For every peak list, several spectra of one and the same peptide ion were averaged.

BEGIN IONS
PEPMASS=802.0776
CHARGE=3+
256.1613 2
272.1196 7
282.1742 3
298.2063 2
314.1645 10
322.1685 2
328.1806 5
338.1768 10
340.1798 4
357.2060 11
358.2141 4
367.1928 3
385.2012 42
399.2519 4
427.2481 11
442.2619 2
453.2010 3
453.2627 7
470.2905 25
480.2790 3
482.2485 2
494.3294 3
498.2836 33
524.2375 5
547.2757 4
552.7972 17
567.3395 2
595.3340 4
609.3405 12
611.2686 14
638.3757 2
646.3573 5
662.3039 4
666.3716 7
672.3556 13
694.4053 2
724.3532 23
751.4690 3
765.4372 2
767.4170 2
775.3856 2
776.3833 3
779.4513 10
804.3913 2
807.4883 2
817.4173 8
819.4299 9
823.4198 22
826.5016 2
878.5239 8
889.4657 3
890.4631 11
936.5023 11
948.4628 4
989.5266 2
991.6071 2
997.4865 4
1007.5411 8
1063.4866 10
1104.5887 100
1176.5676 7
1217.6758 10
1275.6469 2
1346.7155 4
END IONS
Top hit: TYAVTALNYPSFSVAFPAAGGTAK
Confidence: toss-up
Marked peaks: 672.36 y8, 819.43 y9 +F, 890.46 y10 +A, 989.53 y11 +V, 997.49 b9

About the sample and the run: Derived from Zea mays. The fragments were produced by CID.